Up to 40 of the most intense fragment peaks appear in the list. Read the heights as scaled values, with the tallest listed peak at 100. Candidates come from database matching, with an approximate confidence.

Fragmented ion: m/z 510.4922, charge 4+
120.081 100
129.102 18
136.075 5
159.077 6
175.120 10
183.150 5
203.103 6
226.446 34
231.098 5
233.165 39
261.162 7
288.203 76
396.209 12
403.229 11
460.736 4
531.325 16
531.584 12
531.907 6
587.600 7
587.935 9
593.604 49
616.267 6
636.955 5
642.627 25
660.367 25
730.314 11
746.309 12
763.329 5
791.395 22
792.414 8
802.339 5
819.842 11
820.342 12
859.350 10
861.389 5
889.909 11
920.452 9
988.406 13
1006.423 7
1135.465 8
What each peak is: [(175.12, "y_1 +R"), (288.20, "y_2 +L"), (403.23, "y_3 +D"), (531.33, "y_4 +K"), (660.37, "y_5 +E"), (396.21, "y_6(2+) +M"), (920.45, "y_7 +E"), (460.74, "y_7(2+)"), (531.58, "y_13(3+)"), (861.39, "y_14(2+) +E"), (889.91, "y_15(2+) +G"), (593.60, "y_15(3+)"), (642.63, "y_16(3+) +F"), (261.16, "b_2 +LF"), (616.27, "b_11-NH3(2+)"), (746.31, "b_13-NH3(2+)"), (233.17, "a_2"), (120.08, "F immonium")]
Top candidate: LFGESRGENEEMEKDLR
ID confidence: 99%
Competing matches: none in contention
Formula: C84H135N25O32S
Theoretical neutral mass: 2037.9426 Da
Intensity explained: 66%
Protein match: Laminin subunit alpha-2 (LAMA2, P24043)
Observed mass: 2037.940 Da
Stretches of unproven order: S5-E10

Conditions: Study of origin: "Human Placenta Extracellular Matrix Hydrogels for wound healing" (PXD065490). Sample species: Homo sapiens. Proteolysis was carried out with trypsin. Analysis was carried out on Orbitrap Exploris 480.